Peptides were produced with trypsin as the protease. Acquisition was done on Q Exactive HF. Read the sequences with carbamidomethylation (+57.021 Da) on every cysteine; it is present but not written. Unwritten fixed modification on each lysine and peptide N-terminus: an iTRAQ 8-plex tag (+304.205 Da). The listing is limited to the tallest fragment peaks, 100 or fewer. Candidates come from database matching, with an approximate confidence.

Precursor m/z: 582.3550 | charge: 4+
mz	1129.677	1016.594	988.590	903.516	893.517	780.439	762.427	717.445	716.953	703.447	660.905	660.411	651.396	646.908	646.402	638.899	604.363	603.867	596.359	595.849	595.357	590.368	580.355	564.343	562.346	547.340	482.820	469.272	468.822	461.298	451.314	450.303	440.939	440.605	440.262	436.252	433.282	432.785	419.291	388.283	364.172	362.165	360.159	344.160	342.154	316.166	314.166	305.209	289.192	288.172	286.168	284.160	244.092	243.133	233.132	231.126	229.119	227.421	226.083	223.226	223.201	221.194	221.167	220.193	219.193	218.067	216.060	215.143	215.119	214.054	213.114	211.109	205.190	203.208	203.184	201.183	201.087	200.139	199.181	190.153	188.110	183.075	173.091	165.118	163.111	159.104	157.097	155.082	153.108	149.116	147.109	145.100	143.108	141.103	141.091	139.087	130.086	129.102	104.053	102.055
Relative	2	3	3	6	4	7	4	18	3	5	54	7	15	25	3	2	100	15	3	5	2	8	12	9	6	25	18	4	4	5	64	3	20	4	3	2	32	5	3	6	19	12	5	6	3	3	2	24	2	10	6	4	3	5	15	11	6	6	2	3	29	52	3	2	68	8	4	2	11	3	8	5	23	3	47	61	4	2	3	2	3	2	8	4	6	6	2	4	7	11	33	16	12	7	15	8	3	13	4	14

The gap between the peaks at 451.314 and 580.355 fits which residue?
With a residue mass of 129.043, glutamate (E) matches the gap of 129.041.

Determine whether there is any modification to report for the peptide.
No, none to report.

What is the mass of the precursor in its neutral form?
Subtract 1.00728 from the m/z and multiply the result by 4: 2325.391 Da.

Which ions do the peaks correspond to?
451.314 y(1) +K, 580.355 y(2) +E, 651.396 y(3) +A, 780.439 y(4) +E, 893.517 y(5) +L, 433.282 b(2)^2 +QK, 482.820 b(3)^2 +V, 547.340 b(4)^2 +E, 604.363 b(5)^2 +N, 660.905 b(6)^2 +L, 717.445 b(7)^2 +L, 562.346 y(2)-H2O, 762.427 y(4)-H2O, 988.590 y(6)-H2O, 595.357 b(5)-H2O^2, 595.849 b(5)-NH3^2, 102.055 imm. E, 305.209 whole tag

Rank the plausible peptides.
QKVENLLLEAEK
Posterior probability: 99%
Alternatives: none close

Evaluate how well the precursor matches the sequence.
The m/z should be 582.3582 in theory, so the error is -5.4 ppm.